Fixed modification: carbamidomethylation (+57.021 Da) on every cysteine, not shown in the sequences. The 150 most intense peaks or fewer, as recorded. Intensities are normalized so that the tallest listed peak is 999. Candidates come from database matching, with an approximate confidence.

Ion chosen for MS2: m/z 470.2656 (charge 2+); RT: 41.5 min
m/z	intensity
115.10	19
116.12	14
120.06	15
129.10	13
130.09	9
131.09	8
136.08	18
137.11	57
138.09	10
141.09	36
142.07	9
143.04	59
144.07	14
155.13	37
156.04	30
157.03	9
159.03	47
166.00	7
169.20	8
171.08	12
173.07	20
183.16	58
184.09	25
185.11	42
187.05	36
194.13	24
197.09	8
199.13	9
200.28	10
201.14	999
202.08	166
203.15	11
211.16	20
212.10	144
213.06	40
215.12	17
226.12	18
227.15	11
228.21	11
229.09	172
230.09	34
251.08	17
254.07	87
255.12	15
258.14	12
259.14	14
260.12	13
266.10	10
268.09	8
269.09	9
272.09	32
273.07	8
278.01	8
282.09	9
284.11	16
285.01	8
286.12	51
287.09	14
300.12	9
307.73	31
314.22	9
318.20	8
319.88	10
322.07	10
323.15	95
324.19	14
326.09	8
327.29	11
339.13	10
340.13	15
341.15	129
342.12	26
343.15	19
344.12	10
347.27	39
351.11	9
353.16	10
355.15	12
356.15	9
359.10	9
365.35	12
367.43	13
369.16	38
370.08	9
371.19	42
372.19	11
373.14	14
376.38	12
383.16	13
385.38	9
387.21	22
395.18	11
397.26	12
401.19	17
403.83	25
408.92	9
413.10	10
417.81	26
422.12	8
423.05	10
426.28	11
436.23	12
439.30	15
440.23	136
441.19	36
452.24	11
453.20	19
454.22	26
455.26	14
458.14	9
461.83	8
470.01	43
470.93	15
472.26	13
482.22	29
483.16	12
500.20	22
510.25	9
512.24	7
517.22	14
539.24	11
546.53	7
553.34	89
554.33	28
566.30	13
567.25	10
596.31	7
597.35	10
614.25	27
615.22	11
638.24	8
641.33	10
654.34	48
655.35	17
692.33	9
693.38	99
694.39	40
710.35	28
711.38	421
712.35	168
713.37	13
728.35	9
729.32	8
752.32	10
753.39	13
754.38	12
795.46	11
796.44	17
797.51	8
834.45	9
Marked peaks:
  137.11 y1-H2O
  155.13 y1
  194.13 y2-H2O
  201.14 a2
  211.16 b2-H2O
  212.10 y2
  229.09 b2
  286.12 b3
  323.15 y3-H2O
  341.15 y3
  369.16 b4-H2O
  370.08 b4-H2O 13C
  387.21 b4
  440.23 y4
  441.19 y4 13C
  482.22 b5-H2O
  483.16 b5-H2O 13C
  500.20 b5
  553.34 y5
  554.33 y5 13C
  654.34 y6
  655.35 y6 13C
  693.38 y7-H2O
  710.35 b7-H2O
  711.38 y7
  712.35 y7 13C
Match: DLGTIVEGK[+8.0142] (99%)
PTMs: a heavy SILAC label on K9
Monoisotopic mass: 938.5164 Da
Explained intensity: 57%
Bonds covered: 7 of 8
From protein: Eukaryotic peptide chain release factor GTP-binding subunit (SUP35, P05453)
Location: 500-508
Protein's organism: Saccharomyces cerevisiae

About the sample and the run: The biological material was derived from Saccharomyces cerevisiae. Recorded for this sample: material: chromatin fraction. Proteins were proteolysed with trypsin. The instrument was Orbitrap Fusion, and the fragmentation method was HCD. Expect fragment mass errors of up to 0.5 m/z.